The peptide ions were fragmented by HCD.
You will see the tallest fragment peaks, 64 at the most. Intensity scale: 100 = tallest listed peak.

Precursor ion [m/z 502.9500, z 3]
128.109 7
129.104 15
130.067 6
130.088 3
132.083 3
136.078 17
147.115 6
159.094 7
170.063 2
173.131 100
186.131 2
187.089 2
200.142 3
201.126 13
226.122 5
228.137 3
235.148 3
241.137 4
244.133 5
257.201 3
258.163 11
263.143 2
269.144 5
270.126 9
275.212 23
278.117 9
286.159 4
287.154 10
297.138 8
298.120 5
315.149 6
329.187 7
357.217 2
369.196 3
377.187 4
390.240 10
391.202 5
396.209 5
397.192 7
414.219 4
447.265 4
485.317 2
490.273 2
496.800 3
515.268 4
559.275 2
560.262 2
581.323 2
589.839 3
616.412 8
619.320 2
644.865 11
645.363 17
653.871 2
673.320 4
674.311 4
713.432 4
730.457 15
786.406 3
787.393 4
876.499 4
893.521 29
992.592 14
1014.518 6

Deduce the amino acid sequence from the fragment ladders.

A precursor at m/z 502.9500 with charge 3+ means a neutral mass of 1505.828 Da.

y ions in order from the C-terminus, measured from water plus a proton (19.018):
y1 147.115: +128.097 = K
y2 275.212: +128.097 = K
y3 390.240: +115.028 = D
y5 616.412: +226.172 = perhaps L/I + L/I
y6 730.457: +114.045 = N
y7 893.521: +163.064 = Y
y8 992.592: +99.071 = V
Taking the last y ion from MH+ leaves 514.24 = an unresolved gap

b series, reading in from the N-terminus, initial value a proton (1.007):
b2 201.126: +200.119 = tentatively L/I + S, or T + V, order unknown
b3 329.187: +128.061 = Q
b4 515.268: +186.081 = W

Together the steps give <gap 200.119>QWVYN<gap 226.172>DKK, with each open stretch written as its mass.

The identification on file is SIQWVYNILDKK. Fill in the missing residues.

200.119: SI, 200.116 by calculation
226.172: IL, 226.168 by calculation
Its calculated mass is 1505.824 Da, and the precursor gives 1505.828.

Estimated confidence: 90%
Fragment matches:
  173.131 a2
  893.521 y7
  275.212 y2
  645.363 y10-NH3++
  136.078 Y immonium
  730.457 y6
  129.104 y1-H2O
  992.592 y8
  201.126 b2
  258.163 int(WV-CO)
  644.865 y10-H2O++
  287.154 int(QW-CO)
  390.240 y3
  278.117 int(YN)
  616.412 y5
  329.187 b3
  159.094 W immonium
  147.115 y1
  315.149 int(QW)
  244.133 int(DK)
  391.202 int(YNI)
  414.219 int(QWV)
  377.187 int(VYN)
  876.499 y7-NH3
  286.159 int(WV)
  713.432 y6-NH3
  515.268 b4
  447.265 y7++
  257.201 y2-H2O
  235.148 int(VY-CO)
  130.088 y1-NH3
  589.839 y9++
  200.142 int(NI-CO)
  228.137 int(NI)
  496.800 y8++
  357.217 y6-NH3++
  263.143 int(VY)
  490.273 int(VYNI)
  485.317 y4-H2O
  653.871 y10++
  581.323 y9-NH3++